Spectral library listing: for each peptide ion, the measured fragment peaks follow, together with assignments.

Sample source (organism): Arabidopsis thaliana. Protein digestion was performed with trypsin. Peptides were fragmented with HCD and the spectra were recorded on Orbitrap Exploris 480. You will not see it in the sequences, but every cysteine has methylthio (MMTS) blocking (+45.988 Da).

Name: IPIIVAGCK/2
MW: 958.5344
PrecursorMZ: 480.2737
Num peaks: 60
120.082 4
129.103 12 y1-H2O
130.087 7 y1-NH3
135.473 3
136.077 4
146.930 3
147.114 11 y1
175.120 9
176.091 2
181.062 3
181.160 3
183.150 80 a2
185.166 37 int. IV-CO
199.181 5
211.145 52 b2
211.157 4
213.161 16 int. IV
215.140 3
217.083 21
227.289 16
227.305 9
233.166 4
245.078 25
248.161 4
261.161 6
296.111 4 y2
324.229 17 b3
326.245 6 int. IIV
335.194 8
353.132 13 y3
358.163 4
384.246 3
389.253 6
403.611 4
423.300 6 int. PIIV
423.734 60 y8++
424.171 27 y4
468.383 4
485.193 3
486.188 5
502.336 19
523.240 38 y5
542.315 6
564.843 11
587.391 3
588.377 4
601.406 28
629.363 4
632.263 3
633.261 10
634.255 4
636.323 100 y6
714.494 13
745.349 7
746.345 19
749.407 51 y7
806.340 3
846.458 30 y8
859.430 4
947.061 3
Probability: 0.99